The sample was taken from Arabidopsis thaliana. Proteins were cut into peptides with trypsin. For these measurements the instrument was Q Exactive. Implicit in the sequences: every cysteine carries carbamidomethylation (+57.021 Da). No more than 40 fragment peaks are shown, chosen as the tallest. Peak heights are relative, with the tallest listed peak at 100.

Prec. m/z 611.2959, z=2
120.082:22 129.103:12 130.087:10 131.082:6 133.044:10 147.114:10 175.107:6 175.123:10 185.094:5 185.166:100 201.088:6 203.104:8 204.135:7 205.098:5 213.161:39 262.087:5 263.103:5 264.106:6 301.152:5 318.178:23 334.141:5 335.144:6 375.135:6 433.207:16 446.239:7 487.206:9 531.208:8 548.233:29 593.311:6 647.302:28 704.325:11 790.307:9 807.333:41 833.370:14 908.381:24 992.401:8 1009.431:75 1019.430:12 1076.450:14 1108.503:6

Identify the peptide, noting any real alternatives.
1. IVTTCVDDNGK (0.99)

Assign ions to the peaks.
129.103  y_1-H2O
130.087  y_1-NH3
133.044  imm(C(cam))
147.114  y_1
175.107  internal TT-CO
185.094  internal TT-H2O
185.166  a_2
203.104  internal TT
204.135  y_2
213.161  b_2
262.087  internal TC
301.152  y_3-NH3
318.178  y_3
375.135  internal CVD
433.207  y_4
531.208  y_5-NH3
548.233  y_5
647.302  y_6
790.307  y_7-NH3
807.333  y_7
908.381  y_8
992.401  y_9-NH3
1009.431  y_9
1108.503  y_10

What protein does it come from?
Gamma-glutamyl hydrolase 2 (GGH2, O65355), residues 239 to 249 (other genes whose proteins hold it: 3).

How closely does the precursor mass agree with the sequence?
The calculated m/z equals 611.2926; accordingly, the error equals +5.4 ppm.

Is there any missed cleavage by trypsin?
It has none.